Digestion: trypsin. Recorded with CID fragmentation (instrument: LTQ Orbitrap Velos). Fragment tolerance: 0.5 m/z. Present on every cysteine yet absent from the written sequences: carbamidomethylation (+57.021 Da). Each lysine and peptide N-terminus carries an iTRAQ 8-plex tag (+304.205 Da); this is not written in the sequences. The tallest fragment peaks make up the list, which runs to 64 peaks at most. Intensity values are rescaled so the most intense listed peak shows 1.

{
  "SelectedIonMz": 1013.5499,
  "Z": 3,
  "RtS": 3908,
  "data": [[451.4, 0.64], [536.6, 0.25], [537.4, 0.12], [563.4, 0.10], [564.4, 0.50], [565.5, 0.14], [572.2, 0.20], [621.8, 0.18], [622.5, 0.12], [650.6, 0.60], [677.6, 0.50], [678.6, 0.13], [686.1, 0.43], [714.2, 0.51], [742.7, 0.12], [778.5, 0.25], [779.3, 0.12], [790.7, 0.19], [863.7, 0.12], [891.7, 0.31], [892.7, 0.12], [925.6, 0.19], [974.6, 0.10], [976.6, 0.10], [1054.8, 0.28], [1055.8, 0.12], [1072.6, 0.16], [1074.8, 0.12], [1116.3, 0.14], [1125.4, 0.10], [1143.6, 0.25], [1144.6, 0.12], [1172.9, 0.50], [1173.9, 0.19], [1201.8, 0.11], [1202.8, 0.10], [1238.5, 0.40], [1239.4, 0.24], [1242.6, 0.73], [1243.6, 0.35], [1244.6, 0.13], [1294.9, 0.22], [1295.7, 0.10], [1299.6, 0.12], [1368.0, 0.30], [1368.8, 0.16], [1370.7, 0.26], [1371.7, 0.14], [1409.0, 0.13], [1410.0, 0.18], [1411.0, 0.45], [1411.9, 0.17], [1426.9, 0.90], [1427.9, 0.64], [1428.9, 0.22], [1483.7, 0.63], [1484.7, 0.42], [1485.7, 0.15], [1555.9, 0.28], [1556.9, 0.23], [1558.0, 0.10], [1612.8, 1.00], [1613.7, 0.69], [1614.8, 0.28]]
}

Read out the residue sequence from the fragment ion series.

The neutral mass is 3037.628 Da for the 3+ precursor at m/z 1013.5499.

y ions in order from the C-terminus, measured from water plus a proton (19.018):
y1 451.4: +432.4 = K(+304.21)
y2 564.4: +113.0 = L/I
y3 677.6: +113.2 = L/I
y4 790.7: +113.1 = L/I
y5 891.7: +101.0 = T
y6 1054.8: +163.1 = Y
y7 1201.8: +147.0 = F
y9 1426.9: +225.1 = a gap (could be P + Q, in either order)
y10 1555.9: +129.0 = E
The whole peptide (MH+) lies 1482.7 above the last y ion, matching residues left unassigned

b ladder (N-terminus first), start = proton (1.007):
b? 925.6: +924.6 = residues left unassigned
b? 1072.6: +147.0 = maybe F, or M(+15.99)
b? 1143.6: +71.0 = A
b? 1242.6: +99.0 = V
b? 1299.6: +57.0 = G
b? 1370.7: +71.1 = A
b? 1483.7: +113.0 = L/I
b? 1612.8: +129.1 = E

From these steps alone: <gap 924.6><gap 147.0>AVGALE<gap 225.1>FYTLLLK. Mass does not tell L from I, so L stands for either.

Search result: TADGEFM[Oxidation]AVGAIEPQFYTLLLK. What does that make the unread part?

924.6: [iTRAQ8plex]-TADGEF, 924.450 by calculation
147.0: M[Oxidation], 147.035 by calculation
225.1: PQ, 225.111 by calculation
The whole peptide comes to 3037.630 Da, against 3037.628 measured.

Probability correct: 99%
Annotation: 451.4 -> y1; 564.4 -> y2; 677.6 -> y3; 790.7 -> y4; 891.7 -> y5; 1054.8 -> y6; 1201.8 -> y7; 1426.9 -> y9; 714.2 -> y9²⁺; 1555.9 -> y10; 925.6 -> b6; 1072.6 -> b7; 1143.6 -> b8; 1242.6 -> b9; 1299.6 -> b10; 1370.7 -> b11; 686.1 -> b11²⁺; 1483.7 -> b12; 742.7 -> b12²⁺; 1612.8 -> b13; 1074.8 -> b17²⁺; 1125.4 -> b18²⁺; 1238.5 -> b20²⁺; 1294.9 -> b21²⁺; 1409.0 -> y9-H2O; 1116.3 -> b18-H2O²⁺; 778.5 -> b5 or y10²⁺; 565.5 -> y2 iso1; 678.6 -> y3 iso1; 892.7 -> y5 iso1; 1055.8 -> y6 iso1; 1144.6 -> b8 iso1; 1202.8 -> y7 iso1; 1243.6 -> b9 iso1; 1371.7 -> b11 iso1; 1427.9 -> y9 iso1; 1484.7 -> b12 iso1; 1556.9 -> y10 iso1; 1613.7 -> b13 iso1